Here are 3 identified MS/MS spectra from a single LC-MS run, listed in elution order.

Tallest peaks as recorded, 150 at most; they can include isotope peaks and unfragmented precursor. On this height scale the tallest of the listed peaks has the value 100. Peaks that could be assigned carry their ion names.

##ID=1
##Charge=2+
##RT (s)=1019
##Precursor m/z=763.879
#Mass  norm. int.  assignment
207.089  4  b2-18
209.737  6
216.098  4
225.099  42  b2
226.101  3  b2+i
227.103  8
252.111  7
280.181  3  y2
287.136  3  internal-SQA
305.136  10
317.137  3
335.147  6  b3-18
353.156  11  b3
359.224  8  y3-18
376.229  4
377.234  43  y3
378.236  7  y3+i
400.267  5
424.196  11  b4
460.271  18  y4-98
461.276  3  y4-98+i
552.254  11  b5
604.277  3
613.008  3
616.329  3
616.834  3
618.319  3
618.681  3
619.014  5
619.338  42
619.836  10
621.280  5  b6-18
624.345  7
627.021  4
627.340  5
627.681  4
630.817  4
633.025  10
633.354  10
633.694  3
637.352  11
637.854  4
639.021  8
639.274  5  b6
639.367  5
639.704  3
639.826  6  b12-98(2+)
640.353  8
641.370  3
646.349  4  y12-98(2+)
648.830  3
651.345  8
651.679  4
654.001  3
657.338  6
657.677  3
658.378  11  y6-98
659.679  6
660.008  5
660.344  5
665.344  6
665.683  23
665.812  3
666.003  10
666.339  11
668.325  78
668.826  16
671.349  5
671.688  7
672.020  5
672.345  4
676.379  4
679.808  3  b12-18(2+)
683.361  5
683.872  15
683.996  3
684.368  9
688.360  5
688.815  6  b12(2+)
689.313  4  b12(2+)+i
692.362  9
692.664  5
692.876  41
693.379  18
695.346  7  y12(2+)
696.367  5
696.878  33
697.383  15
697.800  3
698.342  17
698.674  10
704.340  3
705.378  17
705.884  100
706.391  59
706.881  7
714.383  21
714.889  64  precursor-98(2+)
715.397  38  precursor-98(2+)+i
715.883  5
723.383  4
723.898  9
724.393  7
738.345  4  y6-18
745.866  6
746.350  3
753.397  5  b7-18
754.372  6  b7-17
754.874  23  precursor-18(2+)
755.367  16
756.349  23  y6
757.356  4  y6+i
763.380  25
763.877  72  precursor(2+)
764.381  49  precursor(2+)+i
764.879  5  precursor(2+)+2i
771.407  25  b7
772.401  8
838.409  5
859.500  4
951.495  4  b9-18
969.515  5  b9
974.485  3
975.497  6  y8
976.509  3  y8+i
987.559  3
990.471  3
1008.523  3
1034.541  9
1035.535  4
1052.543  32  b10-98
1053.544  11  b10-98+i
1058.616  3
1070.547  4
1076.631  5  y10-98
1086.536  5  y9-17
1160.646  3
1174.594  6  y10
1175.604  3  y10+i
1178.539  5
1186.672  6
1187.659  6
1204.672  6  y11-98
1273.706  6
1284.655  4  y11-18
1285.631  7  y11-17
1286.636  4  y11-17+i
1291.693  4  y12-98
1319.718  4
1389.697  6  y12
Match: HSQAQSK(+4.03)PTT(+79.97)PEK(+4.03)
Reliability: confident
Next best: none
Bond coverage: 11 of 12
Precursor neutral mass: 1525.743 Da
Order taken from the database: P8-T9

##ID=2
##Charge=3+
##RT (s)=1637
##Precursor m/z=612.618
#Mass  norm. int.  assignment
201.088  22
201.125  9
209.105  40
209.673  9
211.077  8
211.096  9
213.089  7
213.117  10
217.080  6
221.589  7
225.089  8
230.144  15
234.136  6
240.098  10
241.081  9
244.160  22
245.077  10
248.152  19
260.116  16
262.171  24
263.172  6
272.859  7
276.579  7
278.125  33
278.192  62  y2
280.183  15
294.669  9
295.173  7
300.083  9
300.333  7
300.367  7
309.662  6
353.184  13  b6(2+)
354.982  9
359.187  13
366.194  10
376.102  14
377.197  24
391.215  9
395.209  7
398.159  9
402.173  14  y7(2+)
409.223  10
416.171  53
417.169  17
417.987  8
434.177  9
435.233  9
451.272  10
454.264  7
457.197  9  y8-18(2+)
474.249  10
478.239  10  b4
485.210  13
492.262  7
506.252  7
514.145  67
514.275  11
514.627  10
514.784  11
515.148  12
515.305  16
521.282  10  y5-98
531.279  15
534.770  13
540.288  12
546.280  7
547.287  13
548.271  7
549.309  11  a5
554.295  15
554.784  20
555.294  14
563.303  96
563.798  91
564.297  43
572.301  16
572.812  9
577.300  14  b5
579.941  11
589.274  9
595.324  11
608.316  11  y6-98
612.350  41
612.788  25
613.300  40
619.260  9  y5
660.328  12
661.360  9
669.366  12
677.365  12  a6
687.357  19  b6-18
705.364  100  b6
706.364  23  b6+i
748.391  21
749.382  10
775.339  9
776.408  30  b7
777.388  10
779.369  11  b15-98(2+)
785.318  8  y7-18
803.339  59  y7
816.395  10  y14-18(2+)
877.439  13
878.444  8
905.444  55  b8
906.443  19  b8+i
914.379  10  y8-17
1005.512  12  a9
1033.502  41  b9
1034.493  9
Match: ADR(+6.02)EVQAEQPSSSS(+79.97)PR(+6.02)
Reliability: probable
Next best: ADR(+6.02)EVQAEQPSS(+79.97)SSPR(+6.02) - unlikely; ADR(+6.02)EVQAEQPSSS(+79.97)SPR(+6.02) - unlikely
Too few site-determining ions to place the modification firmly.
Bond coverage: 8 of 15
Precursor neutral mass: 1834.832 Da
Order taken from the database: A1-E4, P10-S11, S12-S14, P15-R16

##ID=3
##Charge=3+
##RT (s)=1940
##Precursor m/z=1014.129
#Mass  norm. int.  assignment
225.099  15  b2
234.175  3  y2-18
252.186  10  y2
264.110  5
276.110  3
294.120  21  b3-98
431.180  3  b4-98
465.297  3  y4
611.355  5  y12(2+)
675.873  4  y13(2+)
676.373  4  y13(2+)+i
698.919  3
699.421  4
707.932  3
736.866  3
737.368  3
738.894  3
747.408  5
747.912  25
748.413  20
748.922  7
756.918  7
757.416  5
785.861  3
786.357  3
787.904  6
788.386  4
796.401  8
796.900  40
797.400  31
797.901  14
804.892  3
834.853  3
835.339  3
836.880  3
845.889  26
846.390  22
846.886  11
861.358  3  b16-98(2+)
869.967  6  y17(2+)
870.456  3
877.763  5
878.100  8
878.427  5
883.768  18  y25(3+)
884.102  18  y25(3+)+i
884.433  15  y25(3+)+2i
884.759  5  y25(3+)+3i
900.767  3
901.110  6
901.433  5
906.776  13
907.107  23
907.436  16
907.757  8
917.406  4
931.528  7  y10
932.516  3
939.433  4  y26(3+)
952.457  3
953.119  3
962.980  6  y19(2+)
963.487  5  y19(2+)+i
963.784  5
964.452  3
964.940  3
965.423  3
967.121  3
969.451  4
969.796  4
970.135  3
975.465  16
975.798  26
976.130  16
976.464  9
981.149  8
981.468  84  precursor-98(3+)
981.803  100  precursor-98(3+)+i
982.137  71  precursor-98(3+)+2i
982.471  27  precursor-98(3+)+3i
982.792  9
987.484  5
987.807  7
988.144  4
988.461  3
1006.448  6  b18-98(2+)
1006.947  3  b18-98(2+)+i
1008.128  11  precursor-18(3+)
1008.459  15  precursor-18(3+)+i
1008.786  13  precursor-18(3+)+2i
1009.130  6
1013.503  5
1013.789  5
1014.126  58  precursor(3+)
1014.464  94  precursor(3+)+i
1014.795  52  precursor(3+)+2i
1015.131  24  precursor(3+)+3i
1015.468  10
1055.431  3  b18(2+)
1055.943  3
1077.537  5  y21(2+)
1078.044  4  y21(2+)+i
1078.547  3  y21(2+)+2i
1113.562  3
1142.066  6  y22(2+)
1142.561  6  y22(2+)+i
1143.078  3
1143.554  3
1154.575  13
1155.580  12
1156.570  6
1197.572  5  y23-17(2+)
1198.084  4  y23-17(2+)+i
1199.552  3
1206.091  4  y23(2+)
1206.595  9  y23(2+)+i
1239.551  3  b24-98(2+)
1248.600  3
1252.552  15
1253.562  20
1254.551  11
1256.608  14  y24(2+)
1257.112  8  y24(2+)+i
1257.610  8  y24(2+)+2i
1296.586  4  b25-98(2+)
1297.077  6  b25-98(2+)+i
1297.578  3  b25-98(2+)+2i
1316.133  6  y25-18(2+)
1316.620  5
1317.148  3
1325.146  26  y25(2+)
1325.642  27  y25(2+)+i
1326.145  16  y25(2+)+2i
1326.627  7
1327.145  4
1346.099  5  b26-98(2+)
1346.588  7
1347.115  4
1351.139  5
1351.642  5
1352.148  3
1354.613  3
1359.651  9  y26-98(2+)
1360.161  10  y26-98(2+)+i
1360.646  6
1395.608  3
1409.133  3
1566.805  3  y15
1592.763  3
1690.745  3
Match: SHS(+79.97)HTQEQTGETASEEQR(+6.02)PGGPSANVTK(+4.03)
Reliability: probable
Next best: none
Bond coverage: 14 of 27
Precursor neutral mass: 3039.365 Da
Order taken from the database: S1-H2, Q8-T9, G10-E11, T12-A13, S14-E15, Q17-R18, P19-A24, N25-V26, T27-K28

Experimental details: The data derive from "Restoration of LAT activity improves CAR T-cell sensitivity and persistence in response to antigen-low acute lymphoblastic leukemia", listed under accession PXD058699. The sample was sourced from Homo sapiens. Sample details: strain: Jurkat (CD22BBz CAR clone) co-incubated with NALM6; material: cells; time: 15 min co-incubation; extract: phosphopeptides (TiO2 and Fe-NTA enrichment); fraction: high pH fraction 11. The protease here was trypsin. Acquired on Q Exactive HF-X with HCD.